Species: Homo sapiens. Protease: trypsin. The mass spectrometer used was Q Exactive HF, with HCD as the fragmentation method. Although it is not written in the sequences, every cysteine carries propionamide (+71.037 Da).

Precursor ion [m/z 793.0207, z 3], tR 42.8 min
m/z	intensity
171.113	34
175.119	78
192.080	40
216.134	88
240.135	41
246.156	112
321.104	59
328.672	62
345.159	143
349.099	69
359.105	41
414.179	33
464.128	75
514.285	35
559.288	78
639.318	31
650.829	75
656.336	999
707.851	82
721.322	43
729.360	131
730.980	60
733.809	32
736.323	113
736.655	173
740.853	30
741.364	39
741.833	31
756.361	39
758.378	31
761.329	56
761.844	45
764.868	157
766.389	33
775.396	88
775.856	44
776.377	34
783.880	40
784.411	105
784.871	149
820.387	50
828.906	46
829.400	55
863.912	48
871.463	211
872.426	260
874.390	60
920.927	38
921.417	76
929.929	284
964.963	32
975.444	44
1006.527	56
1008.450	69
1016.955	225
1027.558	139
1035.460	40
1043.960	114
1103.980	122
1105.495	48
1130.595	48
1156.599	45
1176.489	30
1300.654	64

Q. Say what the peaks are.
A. y1 at 175.119, y2 at 246.156, y5 at 559.288, y6 at 656.336, y6++ at 328.672, y8 at 871.463, y10 at 1027.558, y10++ at 514.285, y11 at 1156.599, y13 at 1300.654, y13++ at 650.829, y14++ at 707.851, y15++ at 764.868, y16++ at 828.906, y17++ at 872.426, y18++ at 929.929, y19++ at 1016.955, y20++ at 1103.980, y20+++ at 736.323, b2 at 171.113, b3 at 345.159, y6-NH3 at 639.318, y15-NH3++ at 756.361, y16-NH3++ at 820.387, y17-NH3++ at 863.912, y18-H2O++ at 920.927, y18-NH3++ at 921.417, y19-NH3++ at 1008.450, internal SK at 216.134, internal CC-CO at 321.104, internal CC at 349.099, internal CCD at 464.128, y20+++ iso1 at 736.655, y16++ iso1 at 829.400

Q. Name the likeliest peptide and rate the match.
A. GICCDSQNNGSEGVSKPPSEAR, probability 99%